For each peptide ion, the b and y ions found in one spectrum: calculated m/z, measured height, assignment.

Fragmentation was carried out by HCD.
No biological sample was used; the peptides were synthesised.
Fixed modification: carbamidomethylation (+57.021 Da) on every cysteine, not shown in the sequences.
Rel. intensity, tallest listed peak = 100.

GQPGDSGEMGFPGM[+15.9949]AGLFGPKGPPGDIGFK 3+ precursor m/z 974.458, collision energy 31
147.113 32 y1
186.087 41 b2
283.140 6 b3
294.181 20 y2
351.203 44 y3
464.287 89 y4
556.809 6 y11++
579.314 5 y5
585.319 9 y12++
599.242 9 b7
636.335 4 y6
658.854 7 y13++
715.396 5 y14++
733.388 18 y7
743.906 9 y15++
779.425 11 y16++
830.441 43 y8
881.453 8 y18++
887.462 49 y9
929.980 100 y19++
1003.514 20 y20++
1032.025 28 y21++
1097.545 17 y22++
1112.610 22 y11
1169.631 44 y12
1190.577 9 y24++
1234.093 6 y25++
1316.700 25 y13
1368.643 6 y28++
1557.842 7 y16
1858.952 6 y19

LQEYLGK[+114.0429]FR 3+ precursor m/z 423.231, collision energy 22
175.119 10 y1
242.150 37 b2
282.666 18 y3++
311.177 24 y4++
322.187 34 y2
367.719 14 y5++
371.193 18 b3
449.251 9 y6++
513.772 13 y7++
534.256 37 b4
564.325 25 y3
577.801 29 y8++
621.347 100 y4
647.340 4 b5
734.431 22 y5
897.494 7 y6

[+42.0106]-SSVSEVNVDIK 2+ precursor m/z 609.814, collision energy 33
147.113 21 y1
217.082 17 b2
260.197 28 y2
316.150 30 b3
375.224 29 y3
403.182 9 b4
474.292 11 y4
532.225 2 b5
588.335 28 y5
631.293 1 b6
687.404 33 y6
816.446 22 y7
844.405 2 b8
903.478 100 y8
1002.547 4 y9

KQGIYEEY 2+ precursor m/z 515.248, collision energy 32
182.081 100 y1
257.161 5 b2
311.124 3 y2
314.182 3 b3
427.266 15 b4
590.330 18 b5
719.372 30 b6
848.415 26 b7

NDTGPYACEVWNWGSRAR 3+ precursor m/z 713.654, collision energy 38
175.119 63 y1
230.077 68 b2
246.156 12 y2
331.125 8 b3
516.760 12 y8++
546.311 19 y5
566.294 33 y9++
630.815 17 y10++
710.831 59 y11++
732.390 8 y6
746.349 98 y12++
827.881 58 y13++
846.433 12 y7
876.407 100 y14++
904.918 93 y15++
955.442 62 y16++
1012.955 7 y17++
1032.512 16 y8
1131.581 9 y9

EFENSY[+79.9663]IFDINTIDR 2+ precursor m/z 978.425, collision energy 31
175.119 34 y1
277.118 9 b2
290.146 17 y2
403.230 6 y3
406.161 6 b3
504.278 8 y4
618.321 49 y5
731.405 34 y6
846.432 45 y7
993.500 100 y8
1106.584 60 y9
1349.614 20 y10
1436.646 20 y11
1550.689 7 y12

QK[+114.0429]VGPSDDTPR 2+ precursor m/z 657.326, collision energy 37
175.119 6 y1
272.172 13 y2
371.204 9 b2
373.219 31 y3
394.183 3 y7++
470.272 6 b3
488.246 21 y4
603.273 5 y5
690.305 6 y6
787.358 31 y7
844.380 100 y8
943.448 72 y9

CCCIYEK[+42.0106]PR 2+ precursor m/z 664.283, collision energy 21
272.172 43 y2
321.069 45 b2
442.277 30 y3
481.099 38 b3
571.320 46 y4
584.268 9 y8++
594.183 27 b4
734.383 100 y5
757.247 7 b5
847.467 33 y6
886.289 9 b6
1007.498 64 y7
1056.395 24 b7

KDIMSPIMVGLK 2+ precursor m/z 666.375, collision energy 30
147.113 33 y1
244.129 47 b2
260.197 12 y2
317.218 43 y3
357.213 39 b3
379.236 2 y7++
416.287 29 y4
488.254 24 b4
536.780 3 b10++
547.327 24 y5
575.286 20 b5
660.411 2 y6
672.339 2 b6
757.464 92 y7
785.423 13 b7
844.496 100 y8
916.463 15 b8
975.537 92 y9
1015.531 10 b9
1072.553 20 b10
1088.621 62 y10
1185.637 13 b11
1203.648 80 y11

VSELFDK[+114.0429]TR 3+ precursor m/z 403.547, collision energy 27
175.119 8 y1
187.108 14 b2
276.167 30 y2
316.150 9 b3
317.169 2 y4++
390.704 13 y5++
429.234 6 b4
447.246 22 y6++
518.305 33 y3
555.283 7 y8++
576.303 11 b5
633.331 83 y4
780.400 100 y5
893.484 41 y6

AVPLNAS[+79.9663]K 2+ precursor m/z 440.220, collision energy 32
147.113 84 y1
171.113 75 b2
268.166 3 b3
314.111 5 y2
355.168 7 y6++
499.191 12 y4
709.328 85 y6
733.328 100 b7